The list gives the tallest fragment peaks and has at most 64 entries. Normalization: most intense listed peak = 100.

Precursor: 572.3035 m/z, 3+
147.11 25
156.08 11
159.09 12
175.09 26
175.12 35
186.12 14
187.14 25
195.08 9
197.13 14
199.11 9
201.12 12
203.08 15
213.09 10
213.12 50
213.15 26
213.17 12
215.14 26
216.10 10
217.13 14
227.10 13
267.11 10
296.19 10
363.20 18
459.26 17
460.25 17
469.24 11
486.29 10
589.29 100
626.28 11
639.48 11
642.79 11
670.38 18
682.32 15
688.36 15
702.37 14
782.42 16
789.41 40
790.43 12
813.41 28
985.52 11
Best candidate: ESKPSGNILTVPETSR
How sure: 0.90
Close rivals: none close
PTMs: none | Elemental formula: C72H123N21O27 | Cleavages seen: 6 of 15 | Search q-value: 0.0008 | Protein: Lysine-specific demethylase 6A (KDM6A, O15550) | Residues: 717-732
Fragment matches:
147.11 25 none
156.08 11 none
159.09 12 none
175.09 26 none
175.12 35 y1
186.12 14 none
187.14 25 none
195.08 9 none
197.13 14 none
199.11 9 none
201.12 12 none
203.08 15 none
213.09 10 none
213.12 50 none
213.15 26 none
213.17 12 none
215.14 26 none
216.10 10 none
217.13 14 none
227.10 13 none
267.11 10 none
296.19 10 none
363.20 18 y3
459.26 17 none
460.25 17 none
469.24 11 none
486.29 10 none
589.29 100 y5
626.28 11 none
639.48 11 none
642.79 11 none
670.38 18 none
682.32 15 b7-H2O
688.36 15 y6
702.37 14 none
782.42 16 none
789.41 40 y7
790.43 12 none
813.41 28 b8
985.52 11 none

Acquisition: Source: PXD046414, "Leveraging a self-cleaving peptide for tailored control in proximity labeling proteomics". This sample is of Homo sapiens origin. The sample: material: cells; extract: streptavidin pull-down of biotinylated proteins. The proteins had been digested by trypsin. The instrument in this experiment was Q Exactive HF. Charge deconvolution was applied to those fragments whose charge was readable.